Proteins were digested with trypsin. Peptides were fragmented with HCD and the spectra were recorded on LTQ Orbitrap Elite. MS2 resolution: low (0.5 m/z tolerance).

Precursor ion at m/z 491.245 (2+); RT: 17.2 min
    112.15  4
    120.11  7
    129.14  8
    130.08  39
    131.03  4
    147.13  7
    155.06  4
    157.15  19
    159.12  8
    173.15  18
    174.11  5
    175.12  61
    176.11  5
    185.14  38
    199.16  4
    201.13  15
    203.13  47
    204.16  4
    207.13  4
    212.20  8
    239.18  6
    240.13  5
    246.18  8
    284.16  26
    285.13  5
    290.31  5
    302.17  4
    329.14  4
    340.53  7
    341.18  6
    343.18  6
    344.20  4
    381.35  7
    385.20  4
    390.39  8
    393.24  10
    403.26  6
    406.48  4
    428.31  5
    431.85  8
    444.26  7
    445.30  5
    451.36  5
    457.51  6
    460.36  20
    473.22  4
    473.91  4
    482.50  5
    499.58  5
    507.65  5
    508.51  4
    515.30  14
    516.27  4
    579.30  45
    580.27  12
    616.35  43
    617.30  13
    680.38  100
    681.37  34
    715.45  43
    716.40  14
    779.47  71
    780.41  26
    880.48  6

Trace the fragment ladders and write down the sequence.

Converting the precursor at m/z 491.245 (2+) to neutral mass gives 980.475 Da.

y-ion series, C-terminus onward, starting at 19.018 (water plus a proton):
y2 246.18: +227.16 = a mass that would fit A + R, or K/Q + V, or L/I + N
y3 393.24: +147.06 = tentatively F, or M(+15.99)
y4 579.30: +186.06 = W
y5 680.38: +101.08 = T
y6 779.47: +99.09 = V
y7 880.48: +101.01 = T
Whole peptide (MH+) minus the last y ion: 101.00 = T

The b ladder begins at 1.007 (a proton) and is read from the N-terminus:
b2 203.13: +202.12 = a mass that would fit A + M, or C + V, or D + S, or T + T
b3 302.17: +99.04 = V
b4 403.26: +101.09 = T

The steps fix TTVTW<gap 147.06><gap 227.16>, where a mass stands for residues that they leave open.

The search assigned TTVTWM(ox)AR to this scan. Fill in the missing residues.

147.06 Da is M(ox), whose residues add up to 147.035.
227.16 Da is AR, whose residues add up to 227.138.
Calculated mass 980.475 Da; observed 980.475 Da.

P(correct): 0.99
Labelled peaks:
y1-H2O: 157.15
imm W: 159.12
y1 or a2: 175.12
b2-H2O: 185.14
b2: 203.13
y2: 246.18
b3-H2O: 284.16
y4^2: 290.31
b3: 302.17
b4-H2O: 385.20
y6^2: 390.39
y3: 393.24
b4: 403.26
y7-H2O^2: 431.85
y4: 579.30
y4 iso1: 580.27
y5: 680.38
y5 iso1: 681.37
y6: 779.47
y6 iso1: 780.41
y7: 880.48